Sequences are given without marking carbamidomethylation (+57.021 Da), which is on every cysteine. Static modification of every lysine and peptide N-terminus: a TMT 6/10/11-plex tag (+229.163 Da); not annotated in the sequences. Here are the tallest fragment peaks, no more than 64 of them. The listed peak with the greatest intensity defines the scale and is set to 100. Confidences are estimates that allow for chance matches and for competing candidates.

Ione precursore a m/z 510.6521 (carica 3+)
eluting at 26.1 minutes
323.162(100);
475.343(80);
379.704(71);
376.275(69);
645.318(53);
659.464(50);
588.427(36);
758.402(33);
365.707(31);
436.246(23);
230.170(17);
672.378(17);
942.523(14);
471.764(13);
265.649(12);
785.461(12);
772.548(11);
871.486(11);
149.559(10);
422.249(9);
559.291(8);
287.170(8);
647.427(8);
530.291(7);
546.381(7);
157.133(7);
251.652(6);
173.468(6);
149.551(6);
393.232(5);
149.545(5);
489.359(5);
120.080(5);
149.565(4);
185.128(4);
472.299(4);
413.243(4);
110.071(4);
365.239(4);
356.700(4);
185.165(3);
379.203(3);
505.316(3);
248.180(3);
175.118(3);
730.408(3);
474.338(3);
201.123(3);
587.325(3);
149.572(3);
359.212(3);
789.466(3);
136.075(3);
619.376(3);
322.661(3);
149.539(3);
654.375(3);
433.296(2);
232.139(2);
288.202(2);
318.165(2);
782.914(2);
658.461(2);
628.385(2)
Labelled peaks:
* 110.07 = immonium H
* 136.08 = immonium Y
* 157.13 = internal LA-28
* 185.13 = internal LA
* 230.17 = whole tag
* 265.65 = b2^2+
* 323.16 = b3^2+
* 365.24 = a1
* 376.28 = y1
* 379.70 = b4^2+
* 393.23 = b1
* 436.25 = b5^2+
* 471.76 = b6^2+
* 475.34 = y2
* 530.29 = b2
* 588.43 = y3
* 645.32 = b3
* 659.46 = y4
* 730.41 = a4
* 758.40 = b4
* 772.55 = y5
* 871.49 = b5
* 942.52 = b6
Best candidate: YHDLLAIVK (prob. 99%)
Mods: only the fixed ones
Chemical formula: C67[13C]8H122N14[15N]2O17
Theoretical neutral mass: 1528.9383 Da
Intensity explained: 74%
Protein match: Putative peroxisomal membrane protein (CTHT_0009090, G0S082)
Organism: Chaetomium thermophilum
Measured neutral mass: 1528.934 Da
Stretches of unproven order: none

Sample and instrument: Source organism: Thermochaetoides thermophila. Recorded for this sample: strain: CGMCC 3.17990; material: mycelium; medium: CCM medium; time: 3 days growth; temperature: 30, 50 and 55 °C mixed in one TMT set; fraction: 1. Cleaved with trypsin. Run on Q Exactive Plus, fragmented with HCD.